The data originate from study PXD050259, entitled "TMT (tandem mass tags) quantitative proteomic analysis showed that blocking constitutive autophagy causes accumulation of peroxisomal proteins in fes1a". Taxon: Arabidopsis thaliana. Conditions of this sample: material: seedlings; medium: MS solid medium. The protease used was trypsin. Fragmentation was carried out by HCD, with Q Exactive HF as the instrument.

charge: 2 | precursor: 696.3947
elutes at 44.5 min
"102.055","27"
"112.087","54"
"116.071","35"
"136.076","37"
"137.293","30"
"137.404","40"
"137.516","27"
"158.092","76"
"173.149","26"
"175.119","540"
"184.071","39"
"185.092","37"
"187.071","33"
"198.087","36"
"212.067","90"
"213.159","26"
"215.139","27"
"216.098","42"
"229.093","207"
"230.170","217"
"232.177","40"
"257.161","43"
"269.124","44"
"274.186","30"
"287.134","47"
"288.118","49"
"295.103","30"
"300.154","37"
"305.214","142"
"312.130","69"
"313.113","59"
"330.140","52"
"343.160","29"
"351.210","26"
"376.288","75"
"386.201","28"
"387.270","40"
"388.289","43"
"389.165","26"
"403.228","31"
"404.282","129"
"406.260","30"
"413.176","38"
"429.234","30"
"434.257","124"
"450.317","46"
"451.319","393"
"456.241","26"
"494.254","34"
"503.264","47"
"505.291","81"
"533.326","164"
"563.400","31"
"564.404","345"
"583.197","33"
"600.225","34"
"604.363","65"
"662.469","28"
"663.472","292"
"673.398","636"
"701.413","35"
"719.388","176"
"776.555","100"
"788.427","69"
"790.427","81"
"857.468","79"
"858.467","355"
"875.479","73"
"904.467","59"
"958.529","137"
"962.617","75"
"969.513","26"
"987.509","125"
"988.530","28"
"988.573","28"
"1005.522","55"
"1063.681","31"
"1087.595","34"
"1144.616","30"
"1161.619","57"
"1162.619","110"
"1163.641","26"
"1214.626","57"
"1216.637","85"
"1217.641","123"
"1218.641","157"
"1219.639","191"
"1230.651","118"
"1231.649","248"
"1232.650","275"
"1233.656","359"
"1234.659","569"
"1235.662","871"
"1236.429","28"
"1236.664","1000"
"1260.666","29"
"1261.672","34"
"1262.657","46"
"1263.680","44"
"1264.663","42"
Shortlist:
#1 (tmtpro)-EAVDANTLVR [99%]
Modifications: a TMTpro tag on the N-terminus; Chemical formula: C53[13C]7H103N15[15N]2O20; Calculated mass: 1390.7741 Da; Explained intensity: 24%; Cleavages seen: 9 of 9; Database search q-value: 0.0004; Observed mass: 1390.775 Da; Order taken from the database: none
Marked peaks: y1+ = 175.119, y2+ = 274.186, y3+ = 387.270, y6+ = 673.398, y7+ = 788.427, y9+ = 958.529, b1+ = 434.257, b2+ = 505.291, b3+ = 604.363, b4+ = 719.388, b5+ = 790.427, b6+ = 904.467, b7+ = 1005.522, y1-NH3+ = 158.092, y2-NH3+ = 257.161, y7-NH3++ = 386.201, b7-H2O+ = 987.509, a1+ = 406.260, internal ANT-H2O = 269.124, internal ANT = 287.134, Imm-E = 102.055, Imm-R-NH3 = 112.087, intact tag = 305.214